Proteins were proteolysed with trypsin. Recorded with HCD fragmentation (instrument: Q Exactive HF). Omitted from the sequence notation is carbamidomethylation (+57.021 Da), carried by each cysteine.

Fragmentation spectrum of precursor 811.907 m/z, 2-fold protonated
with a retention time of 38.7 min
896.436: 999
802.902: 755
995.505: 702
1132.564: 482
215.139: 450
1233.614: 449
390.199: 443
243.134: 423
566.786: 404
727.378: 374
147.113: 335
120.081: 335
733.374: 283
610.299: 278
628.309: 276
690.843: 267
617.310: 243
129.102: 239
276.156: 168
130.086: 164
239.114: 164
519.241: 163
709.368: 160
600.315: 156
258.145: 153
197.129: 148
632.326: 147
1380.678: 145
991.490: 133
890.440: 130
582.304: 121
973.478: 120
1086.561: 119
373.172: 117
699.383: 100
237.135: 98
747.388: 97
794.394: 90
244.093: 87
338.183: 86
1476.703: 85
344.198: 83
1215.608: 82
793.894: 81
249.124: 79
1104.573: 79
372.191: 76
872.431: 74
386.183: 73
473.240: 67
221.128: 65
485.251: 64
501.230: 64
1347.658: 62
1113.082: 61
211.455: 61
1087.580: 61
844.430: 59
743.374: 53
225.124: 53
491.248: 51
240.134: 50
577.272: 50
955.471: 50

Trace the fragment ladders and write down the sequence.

The precursor's neutral mass is 1621.799 Da, given m/z 811.907 and charge 2+.

y series, read from the C-terminus, starting from water plus a proton (19.018):
y1 147.113: +128.095 = K
y2 276.156: +129.043 = E
y4 519.241: +243.085 = a gap, perhaps D + Q, or E + N, or G + W
y5 632.326: +113.085 = L/I
y6 733.374: +101.048 = T
y7 896.436: +163.062 = Y
y8 995.505: +99.069 = V
y9 1132.564: +137.059 = H
y11 1380.678: +248.114 = a gap, perhaps F + T
End of the y ladder to MH+: 242.13 = a gap, perhaps E + L/I, or K + N

b series from the N-terminal end, starting value H+ (1.007):
b2 243.134: +242.127 = a gap, perhaps E + L/I, or K + N
b3 390.199: +147.065 = F
b4 491.248: +101.049 = T
b5 628.309: +137.061 = H
b6 727.378: +99.069 = V
b7 890.440: +163.062 = Y
b8 991.490: +101.050 = T
b9 1104.573: +113.083 = L/I
b10 1233.614: +129.041 = E
b11 1347.658: +114.044 = N
b12 1476.703: +129.045 = E
Beyond the last b ion, up to the whole peptide (MH+, less water): 128.09 = K

Result: <gap 242.127>FTHVYTLENEK, incomplete where a mass is shown. Leu and Ile weigh the same, so both are written L.

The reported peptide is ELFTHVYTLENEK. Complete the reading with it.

242.127 Da is EL, whose residues add up to 242.127.
Its calculated mass is 1621.799 Da, and the precursor gives 1621.799.

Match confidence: 99%
Assigned peaks: y1 147.11, y2 276.16, y4 519.24, y5 632.33, y6 733.37, y7 896.44, y8 995.51, y9 1132.56, y9²⁺ 566.79, y11 1380.68, y11²⁺ 690.84, y12²⁺ 747.39, b2 243.13, b3 390.20, b4 491.25, b5 628.31, b6 727.38, b7 890.44, b8 991.49, b9 1104.57, b10 1233.61, b10²⁺ 617.31, b11 1347.66, b12 1476.70, y1-H2O 129.10, y1-NH3 130.09, y2-H2O 258.15, y3-NH3 373.17, y4-H2O 501.23, b2-H2O 225.12, b3-H2O 372.19, b4-H2O 473.24, b5-H2O 610.30, b6-H2O 709.37, b7-H2O 872.43, b8-H2O 973.48, b9-H2O 1086.56, b10-H2O 1215.61, a2 215.14, a5 600.32, a6 699.38, p-H2O²⁺ 802.90, FT-CO internal 221.13, HV internal 237.14, TH internal 239.11, EN internal 244.09, FT internal 249.12, THV internal 338.18, FTH internal 386.18, FTHV internal 485.25, imm F 120.08